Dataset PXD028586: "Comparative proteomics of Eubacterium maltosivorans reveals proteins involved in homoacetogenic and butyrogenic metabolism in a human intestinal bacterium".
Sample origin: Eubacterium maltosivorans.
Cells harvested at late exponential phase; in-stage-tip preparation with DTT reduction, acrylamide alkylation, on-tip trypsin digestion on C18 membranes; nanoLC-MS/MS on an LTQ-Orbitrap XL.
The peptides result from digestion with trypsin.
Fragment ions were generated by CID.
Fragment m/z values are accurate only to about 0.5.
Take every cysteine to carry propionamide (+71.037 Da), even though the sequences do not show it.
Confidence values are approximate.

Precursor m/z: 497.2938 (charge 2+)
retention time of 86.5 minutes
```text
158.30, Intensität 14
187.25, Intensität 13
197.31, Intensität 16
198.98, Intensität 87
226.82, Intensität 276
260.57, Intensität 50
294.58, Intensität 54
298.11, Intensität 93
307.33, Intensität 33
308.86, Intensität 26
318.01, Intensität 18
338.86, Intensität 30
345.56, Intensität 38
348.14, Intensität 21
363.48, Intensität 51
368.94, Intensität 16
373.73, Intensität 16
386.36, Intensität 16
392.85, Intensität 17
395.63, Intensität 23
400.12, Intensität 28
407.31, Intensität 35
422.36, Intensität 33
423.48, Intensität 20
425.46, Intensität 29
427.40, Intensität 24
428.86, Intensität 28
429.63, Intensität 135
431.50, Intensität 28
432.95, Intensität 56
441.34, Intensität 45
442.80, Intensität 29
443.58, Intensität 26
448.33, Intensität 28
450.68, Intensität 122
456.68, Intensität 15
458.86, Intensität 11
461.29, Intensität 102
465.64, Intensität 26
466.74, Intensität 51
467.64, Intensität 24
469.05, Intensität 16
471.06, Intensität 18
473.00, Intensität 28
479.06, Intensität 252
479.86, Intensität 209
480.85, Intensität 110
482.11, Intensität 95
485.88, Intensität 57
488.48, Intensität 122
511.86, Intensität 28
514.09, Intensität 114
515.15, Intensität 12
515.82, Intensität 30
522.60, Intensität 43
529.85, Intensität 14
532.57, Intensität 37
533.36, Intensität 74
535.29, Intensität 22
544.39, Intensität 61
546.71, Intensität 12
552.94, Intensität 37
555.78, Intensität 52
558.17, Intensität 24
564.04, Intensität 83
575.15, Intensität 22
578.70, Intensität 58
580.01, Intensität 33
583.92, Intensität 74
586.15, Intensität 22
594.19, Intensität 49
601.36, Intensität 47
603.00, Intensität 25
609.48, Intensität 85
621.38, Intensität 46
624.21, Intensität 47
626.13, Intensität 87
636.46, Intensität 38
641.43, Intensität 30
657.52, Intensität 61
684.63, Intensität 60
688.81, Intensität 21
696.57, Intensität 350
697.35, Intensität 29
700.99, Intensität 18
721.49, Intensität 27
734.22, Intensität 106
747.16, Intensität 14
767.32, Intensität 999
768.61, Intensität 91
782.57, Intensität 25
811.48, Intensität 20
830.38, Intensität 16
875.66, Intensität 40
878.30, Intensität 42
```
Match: LLAYAAMIK - high
Elemental formula: C47H80N10O11S
Monoisotopic mass: 992.5729 Da
Mass error: +0.2 ppm
Share of listed intensity explained: 35%
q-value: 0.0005
Protein match: 2-oxoacid:ferredoxin oxidoreductase subunit gamma (CPZ25_019430, A0A4P9CCN2)
Position in protein: 22-30
Labelled peaks: [(198.98, "a2"), (298.11, "b3"), (461.29, "b4"), (488.48, "precursor-H2O²⁺"), (514.09, "b5-H2O"), (515.15, "b5-H2O M+1"), (533.36, "y5"), (696.57, "y6"), (734.22, "b7"), (767.32, "y7")]